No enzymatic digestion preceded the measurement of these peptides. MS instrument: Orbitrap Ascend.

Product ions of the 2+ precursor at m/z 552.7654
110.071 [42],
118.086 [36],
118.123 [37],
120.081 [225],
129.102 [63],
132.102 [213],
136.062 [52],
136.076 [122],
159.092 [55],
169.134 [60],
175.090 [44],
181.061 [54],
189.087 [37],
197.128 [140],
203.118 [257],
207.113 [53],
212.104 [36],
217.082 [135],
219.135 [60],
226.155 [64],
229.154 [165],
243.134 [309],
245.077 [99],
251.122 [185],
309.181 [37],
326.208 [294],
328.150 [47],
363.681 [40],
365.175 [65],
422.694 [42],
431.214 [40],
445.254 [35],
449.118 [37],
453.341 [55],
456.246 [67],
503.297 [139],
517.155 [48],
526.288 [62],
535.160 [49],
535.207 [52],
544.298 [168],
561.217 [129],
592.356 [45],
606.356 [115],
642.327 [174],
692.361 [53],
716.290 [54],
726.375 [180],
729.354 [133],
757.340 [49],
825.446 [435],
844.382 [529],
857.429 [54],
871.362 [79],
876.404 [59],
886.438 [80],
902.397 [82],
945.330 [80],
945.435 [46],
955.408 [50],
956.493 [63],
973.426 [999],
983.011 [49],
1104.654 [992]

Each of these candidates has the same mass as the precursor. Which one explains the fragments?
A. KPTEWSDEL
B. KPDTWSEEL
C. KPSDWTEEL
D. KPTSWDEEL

Option A: KPTEWSDEL. Totals of matched b and y ions: 8 for A, 5 for B, 5 for C and 5 for D.

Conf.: 99%
Peak labels: 132.102 = y1, 226.155 = b2, 456.246 = b4, 642.327 = b5, 729.354 = b6, 844.382 = b7, 422.694 = b7(2+), 973.426 = b8, 243.134 = y2-18, 955.408 = b8-18, 945.435 = a8, 328.150 = int. PTE, 716.290 = int. PTEWSD, 159.092 = Imm-W